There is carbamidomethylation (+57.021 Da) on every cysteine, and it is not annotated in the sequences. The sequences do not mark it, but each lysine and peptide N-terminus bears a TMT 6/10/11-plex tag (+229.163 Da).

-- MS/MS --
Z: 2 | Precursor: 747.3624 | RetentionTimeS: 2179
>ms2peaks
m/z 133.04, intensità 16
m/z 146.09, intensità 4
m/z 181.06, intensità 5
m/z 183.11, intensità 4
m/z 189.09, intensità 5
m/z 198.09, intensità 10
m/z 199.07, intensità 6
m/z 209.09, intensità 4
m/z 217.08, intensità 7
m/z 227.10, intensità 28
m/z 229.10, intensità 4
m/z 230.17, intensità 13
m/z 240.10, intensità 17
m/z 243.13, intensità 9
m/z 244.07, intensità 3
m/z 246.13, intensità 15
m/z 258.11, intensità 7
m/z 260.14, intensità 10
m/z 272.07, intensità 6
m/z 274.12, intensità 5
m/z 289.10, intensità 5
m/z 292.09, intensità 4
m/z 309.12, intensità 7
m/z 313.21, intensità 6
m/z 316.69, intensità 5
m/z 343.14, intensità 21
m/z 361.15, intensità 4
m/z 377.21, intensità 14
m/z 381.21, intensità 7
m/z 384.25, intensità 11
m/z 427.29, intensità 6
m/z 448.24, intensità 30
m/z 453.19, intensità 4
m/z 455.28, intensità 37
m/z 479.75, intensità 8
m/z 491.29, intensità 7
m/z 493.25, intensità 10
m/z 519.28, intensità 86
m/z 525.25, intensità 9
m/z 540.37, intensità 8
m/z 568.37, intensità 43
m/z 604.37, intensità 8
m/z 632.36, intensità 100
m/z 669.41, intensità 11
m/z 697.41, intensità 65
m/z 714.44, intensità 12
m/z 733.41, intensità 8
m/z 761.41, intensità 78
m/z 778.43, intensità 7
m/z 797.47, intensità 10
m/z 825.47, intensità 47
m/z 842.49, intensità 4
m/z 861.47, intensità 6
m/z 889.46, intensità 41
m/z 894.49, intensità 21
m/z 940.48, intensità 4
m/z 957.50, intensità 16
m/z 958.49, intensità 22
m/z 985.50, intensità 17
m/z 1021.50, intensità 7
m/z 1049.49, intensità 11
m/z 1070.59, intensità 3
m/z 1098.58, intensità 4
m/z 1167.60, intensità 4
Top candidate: M[Oxidation]AALEQCLSEP
How sure: confident, 99%
PTMs: oxidation on M1
Molecular formula: C59[13C]4H105N14[15N]O22S2
Calculated monoisotopic mass: 1492.7105 Da
Precursor mass error: -0.1 ppm
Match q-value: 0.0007
Taxon: Rattus norvegicus
Neutral mass: 1492.710 Da
Stretches of unproven order: L8-P11
Fragment ions: 133.04 = C(cam) immonium; 227.10 = y2-H2O; 230.17 = tag ion; 343.14 = internal CLS-H2O; 361.15 = internal CLS; 377.21 = b1; 384.25 = b2-CH4SO; 448.24 = b2; 455.28 = b3-CH4SO; 491.29 = a3; 519.28 = b3; 568.37 = b4-CH4SO; 604.37 = a4; 632.36 = b4; 697.41 = b5-CH4SO; 733.41 = a5; 761.41 = b5; 825.47 = b6-CH4SO; 861.47 = a6; 889.46 = b6; 985.50 = b7-CH4SO; 1021.50 = a7; 1049.49 = b7; 1098.58 = b8-CH4SO

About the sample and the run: Material from Rattus norvegicus was analysed. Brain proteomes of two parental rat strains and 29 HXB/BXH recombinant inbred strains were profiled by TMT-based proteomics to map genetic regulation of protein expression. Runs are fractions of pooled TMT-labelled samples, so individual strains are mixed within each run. enzyme=trypsin. Peptides were fragmented with HCD and the spectra were recorded on Orbitrap Fusion.